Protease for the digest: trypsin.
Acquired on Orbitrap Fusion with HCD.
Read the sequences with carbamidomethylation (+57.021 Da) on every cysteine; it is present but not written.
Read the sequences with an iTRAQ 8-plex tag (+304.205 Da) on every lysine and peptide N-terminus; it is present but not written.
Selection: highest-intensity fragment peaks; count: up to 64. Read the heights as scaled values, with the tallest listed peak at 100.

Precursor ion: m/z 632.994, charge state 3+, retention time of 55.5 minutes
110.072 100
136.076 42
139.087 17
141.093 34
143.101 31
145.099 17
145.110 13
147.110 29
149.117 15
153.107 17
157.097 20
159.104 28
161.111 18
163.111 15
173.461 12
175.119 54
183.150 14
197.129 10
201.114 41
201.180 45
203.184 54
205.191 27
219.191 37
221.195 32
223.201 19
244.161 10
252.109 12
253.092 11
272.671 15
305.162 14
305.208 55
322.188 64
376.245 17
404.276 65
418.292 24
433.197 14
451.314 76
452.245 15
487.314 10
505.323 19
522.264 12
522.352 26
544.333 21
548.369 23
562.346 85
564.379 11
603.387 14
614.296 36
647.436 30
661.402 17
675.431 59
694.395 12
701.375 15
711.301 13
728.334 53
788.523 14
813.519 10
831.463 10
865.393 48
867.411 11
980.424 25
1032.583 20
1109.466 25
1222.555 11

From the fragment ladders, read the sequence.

With a charge of 3+, the precursor at m/z 632.994 amounts to 1895.960 Da as a neutral molecule.

In the y series, reading runs from the C-terminus and begins at water plus a proton (19.018):
y1 175.119: +156.101 = R
y2 322.188: +147.069 = F
y4 614.296: +292.108 = maybe E + Y; order not shown
y5 728.334: +114.038 = N
y6 865.393: +137.059 = H
y7 980.424: +115.031 = maybe D
y8 1109.466: +129.042 = E
y9 1222.555: +113.089 = L/I
Taking the last y ion from MH+ leaves 674.41 = a gap of unknown composition

With a proton (1.007) as the starting point, the b ladder from the N-terminus reads:
b1 404.276: +403.269 = V with the terminal +304.21
b2 505.323: +101.047 = T
b3 562.346: +57.023 = G
b4 675.431: +113.085 = L/I
b5 788.523: +113.092 = L/I
b7 1032.583: +244.060 = maybe D + E; order not shown

Result: VTGLLE(115.031 Da)HN(292.108 Da)FR, incomplete where a mass is shown. I and L are not distinguished.

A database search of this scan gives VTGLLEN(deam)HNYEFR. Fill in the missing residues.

N(deam) weighs 115.027, for the gap of 115.031.
YE weighs 292.106, for the gap of 292.108.
Total: 1895.968 Da calculated, 1895.960 Da from the precursor.

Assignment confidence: 0.99
Peak identities:
m/z 110.072: Imm-H
m/z 562.346: b3
m/z 404.276: b1
m/z 322.188: y2
m/z 675.431: b4
m/z 175.119: y1
m/z 728.334: y5
m/z 865.393: y6
m/z 136.076: Imm-Y
m/z 614.296: y4
m/z 647.436: a4
m/z 980.424: y7
m/z 1109.466: y8
m/z 544.333: b3-H2O
m/z 1032.583: b7
m/z 505.323: b2
m/z 433.197: y6^2
m/z 305.162: y2-NH3
m/z 788.523: b5
m/z 711.301: y5-NH3
m/z 252.109: internal HN
m/z 1222.555: y9
m/z 253.092: internal N(deam)H
m/z 487.314: b2-H2O